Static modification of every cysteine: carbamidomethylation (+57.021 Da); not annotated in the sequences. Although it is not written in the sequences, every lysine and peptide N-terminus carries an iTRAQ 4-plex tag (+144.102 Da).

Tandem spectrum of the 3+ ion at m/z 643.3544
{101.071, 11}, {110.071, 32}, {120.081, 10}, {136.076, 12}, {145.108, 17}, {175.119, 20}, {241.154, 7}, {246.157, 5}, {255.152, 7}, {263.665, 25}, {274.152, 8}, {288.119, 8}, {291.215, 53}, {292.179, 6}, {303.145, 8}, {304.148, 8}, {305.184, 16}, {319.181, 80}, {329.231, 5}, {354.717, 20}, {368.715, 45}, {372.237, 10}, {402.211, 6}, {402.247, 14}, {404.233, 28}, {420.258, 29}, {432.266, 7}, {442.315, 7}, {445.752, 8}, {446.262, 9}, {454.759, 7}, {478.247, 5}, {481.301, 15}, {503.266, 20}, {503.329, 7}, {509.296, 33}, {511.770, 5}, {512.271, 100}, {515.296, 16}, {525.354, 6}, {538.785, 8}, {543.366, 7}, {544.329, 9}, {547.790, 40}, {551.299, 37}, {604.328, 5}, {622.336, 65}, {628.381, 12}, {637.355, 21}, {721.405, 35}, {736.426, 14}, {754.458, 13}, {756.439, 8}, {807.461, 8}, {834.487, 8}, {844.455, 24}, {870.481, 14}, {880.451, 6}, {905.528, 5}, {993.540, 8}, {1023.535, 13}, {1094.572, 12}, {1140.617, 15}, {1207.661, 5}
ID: GLGHQVATDALVAMEK
Estimated confidence: 0.99
Competing matches: none found
Monoisotopic mass: 1927.0441 Da | Mass error: -1.4 ppm | Intensity explained: 70% | Bond coverage: 13 of 15 | Residues the ladder does not order: G1-G3
Interpreted peaks:
512.271  b9 2+
319.181  b5 2+
622.336  y4
291.215  y1
368.715  b6 2+
547.790  b10 2+
551.299  y3
721.405  y5
509.296  b4
110.071  immonium H
420.258  y2
404.233  b7 2+
637.355  b5
503.266  b9-H2O 2+
145.108  cleaved tag
481.301  a4
736.426  b6
402.247  y2-H2O
1023.535  b9
1094.572  b10
101.071  immonium Q
372.237  b3
834.487  y6
288.119  int. ATD
445.752  b8-H2O 2+
807.461  b7
538.785  b10-H2O 2+
454.759  b8 2+
255.152  b4 2+
604.328  b11 2+
1207.661  b11
905.528  y7

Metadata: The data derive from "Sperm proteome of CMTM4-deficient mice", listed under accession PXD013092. Taxonomy: Mus musculus. Sample conditions: material: sperm; itraq mix: Cmtm4 knockout and wild type. Digestion protease: trypsin. Instrument used: Q Exactive.